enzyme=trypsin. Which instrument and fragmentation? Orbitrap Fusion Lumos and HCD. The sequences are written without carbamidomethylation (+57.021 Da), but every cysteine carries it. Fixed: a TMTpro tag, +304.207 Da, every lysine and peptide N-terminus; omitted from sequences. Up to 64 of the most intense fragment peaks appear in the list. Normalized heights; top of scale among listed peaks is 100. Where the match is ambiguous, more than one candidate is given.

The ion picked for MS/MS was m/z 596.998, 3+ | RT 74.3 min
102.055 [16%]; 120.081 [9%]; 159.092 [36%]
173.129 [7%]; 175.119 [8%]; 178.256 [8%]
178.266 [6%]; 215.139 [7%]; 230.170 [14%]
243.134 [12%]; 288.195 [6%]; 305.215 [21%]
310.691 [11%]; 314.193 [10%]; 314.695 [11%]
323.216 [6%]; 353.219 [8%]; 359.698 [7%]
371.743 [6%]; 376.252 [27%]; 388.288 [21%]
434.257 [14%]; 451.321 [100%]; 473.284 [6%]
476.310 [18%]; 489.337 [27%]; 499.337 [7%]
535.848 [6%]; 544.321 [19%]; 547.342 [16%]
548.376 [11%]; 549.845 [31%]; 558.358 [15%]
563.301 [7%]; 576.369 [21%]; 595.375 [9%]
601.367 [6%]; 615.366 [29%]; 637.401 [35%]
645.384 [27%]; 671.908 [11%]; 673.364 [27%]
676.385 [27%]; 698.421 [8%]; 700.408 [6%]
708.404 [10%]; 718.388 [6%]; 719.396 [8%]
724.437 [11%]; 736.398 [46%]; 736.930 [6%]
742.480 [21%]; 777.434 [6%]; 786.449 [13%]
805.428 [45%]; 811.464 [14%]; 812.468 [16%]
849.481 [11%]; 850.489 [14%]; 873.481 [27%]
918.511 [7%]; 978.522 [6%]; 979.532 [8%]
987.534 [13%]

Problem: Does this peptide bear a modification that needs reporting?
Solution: No reportable modification.

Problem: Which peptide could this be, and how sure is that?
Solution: ALSCLESSWK (99%)

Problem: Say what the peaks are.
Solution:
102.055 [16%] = E immonium; 120.081 [9%] = ?; 159.092 [36%] = W immonium
173.129 [7%] = ?; 175.119 [8%] = ?; 178.256 [8%] = ?
178.266 [6%] = ?; 215.139 [7%] = ?; 230.170 [14%] = ?
243.134 [12%] = ?; 288.195 [6%] = ?; 305.215 [21%] = cleaved tag
310.691 [11%] = y2-NH3++; 314.193 [10%] = ?; 314.695 [11%] = ?
323.216 [6%] = ?; 353.219 [8%] = ?; 359.698 [7%] = ?
371.743 [6%] = ?; 376.252 [27%] = b1; 388.288 [21%] = ?
434.257 [14%] = ?; 451.321 [100%] = y1; 473.284 [6%] = ?
476.310 [18%] = ?; 489.337 [27%] = b2; 499.337 [7%] = ?
535.848 [6%] = ?; 544.321 [19%] = ?; 547.342 [16%] = ?
548.376 [11%] = a3; 549.845 [31%] = ?; 558.358 [15%] = b3-H2O
563.301 [7%] = ?; 576.369 [21%] = b3; 595.375 [9%] = ?
601.367 [6%] = ?; 615.366 [29%] = ?; 637.401 [35%] = y2
645.384 [27%] = ?; 671.908 [11%] = ?; 673.364 [27%] = ?
676.385 [27%] = ?; 698.421 [8%] = ?; 700.408 [6%] = ?
708.404 [10%] = a4; 718.388 [6%] = b4-H2O; 719.396 [8%] = ?
724.437 [11%] = y3; 736.398 [46%] = b4; 736.930 [6%] = ?
742.480 [21%] = ?; 777.434 [6%] = ?; 786.449 [13%] = ?
805.428 [45%] = ?; 811.464 [14%] = y4; 812.468 [16%] = ?
849.481 [11%] = b5; 850.489 [14%] = ?; 873.481 [27%] = ?
918.511 [7%] = ?; 978.522 [6%] = b6; 979.532 [8%] = ?
987.534 [13%] = ?